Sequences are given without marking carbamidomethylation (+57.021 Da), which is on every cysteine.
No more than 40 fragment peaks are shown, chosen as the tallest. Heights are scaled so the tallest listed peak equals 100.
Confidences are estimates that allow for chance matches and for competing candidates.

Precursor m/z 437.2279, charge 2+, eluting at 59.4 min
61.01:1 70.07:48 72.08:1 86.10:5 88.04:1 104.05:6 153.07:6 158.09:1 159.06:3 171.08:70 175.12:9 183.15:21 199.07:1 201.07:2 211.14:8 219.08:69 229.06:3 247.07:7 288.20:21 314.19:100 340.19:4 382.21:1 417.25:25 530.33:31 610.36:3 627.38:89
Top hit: DMPLELR
Est. probability: 0.99
Theoretical neutral mass: 872.4426 Da; Error: -1.5 ppm; Bond coverage: 5 of 6; Protein match: Uncharacterized protein (EHO51_08595, A0A3G8M6F2); Stretches of unproven order: D1-M2
Ions assigned: y1 at 175.12, y2 at 288.20, y3 at 417.25, y4 at 530.33, y5 at 627.38, y5++ at 314.19, b2 at 247.07, y1-NH3 at 158.09, y5-NH3 at 610.36, b2-H2O at 229.06, a1 at 88.04, a2 at 219.08, internal PL-CO at 183.15, internal PL at 211.14, internal PLE at 340.19, P immonium at 70.07, L/I immonium at 86.10, M immonium at 104.05

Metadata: The biological source of the sample is Methylocystis hydrogenophila. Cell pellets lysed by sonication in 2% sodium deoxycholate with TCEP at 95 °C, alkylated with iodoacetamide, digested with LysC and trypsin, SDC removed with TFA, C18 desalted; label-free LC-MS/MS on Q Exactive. Conditions of this sample: strain: SC2; material: cells. Proteolytic enzyme: trypsin. The mass spectrometer was Q Exactive.